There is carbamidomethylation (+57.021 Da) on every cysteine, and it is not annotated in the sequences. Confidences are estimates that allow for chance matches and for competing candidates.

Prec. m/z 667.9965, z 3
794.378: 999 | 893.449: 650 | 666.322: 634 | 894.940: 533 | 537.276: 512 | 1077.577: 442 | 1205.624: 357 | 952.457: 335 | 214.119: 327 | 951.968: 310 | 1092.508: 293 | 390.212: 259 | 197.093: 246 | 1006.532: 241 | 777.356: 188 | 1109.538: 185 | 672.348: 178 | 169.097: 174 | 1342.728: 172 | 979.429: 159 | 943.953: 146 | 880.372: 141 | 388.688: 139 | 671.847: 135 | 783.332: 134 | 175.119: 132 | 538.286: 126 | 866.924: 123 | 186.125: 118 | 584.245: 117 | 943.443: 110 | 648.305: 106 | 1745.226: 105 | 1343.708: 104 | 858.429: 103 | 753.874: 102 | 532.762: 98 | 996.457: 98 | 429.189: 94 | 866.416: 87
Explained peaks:
* 175.12 = y1
* 186.13 = a2
* 197.09 = b2-17
* 214.12 = b2
* 388.69 = y6-18(2+)
* 390.21 = y3
* 429.19 = int. YHQ
* 537.28 = y4
* 648.31 = y5-18
* 666.32 = y5
* 671.85 = y11(2+)
* 672.35 = y11(2+) 13C
* 777.36 = y6-17
* 794.38 = y6
* 866.42 = y14(2+)
* 866.92 = y14(2+) 13C
* 893.45 = y7
* 894.94 = y15(2+)
* 943.44 = y16-17(2+)
* 943.95 = y16-17(2+) 13C
* 951.97 = y16(2+)
* 979.43 = b9-17
* 996.46 = b9
* 1006.53 = y8
* 1077.58 = y9
* 1092.51 = b10-17
* 1109.54 = b10
* 1205.62 = y10
What it could be:
#1 VNGPEYHQALVQEFSQR	very high, 99%
Modifications: none; Elemental formula: C88H132N26O28; Theoretical neutral mass: 2000.9704 Da; Error: -1.4 ppm; From protein: Polyprenyldihydroxybenzoate methyltransferase (RvY_11362-1, A0A1D1VPQ6); Protein positions: 178-194; Precursor neutral mass: 2000.968 Da

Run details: The study covers Ramazzottius varieornatus and Hypsibius exemplaris. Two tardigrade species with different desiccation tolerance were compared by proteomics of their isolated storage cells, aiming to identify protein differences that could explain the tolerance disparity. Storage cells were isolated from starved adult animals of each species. Conditions of this sample: material: storage cells; treatment: starved 48 h. Protease for the digest: trypsin. Peptides were fragmented with HCD and the spectra were recorded on Orbitrap Exploris 480.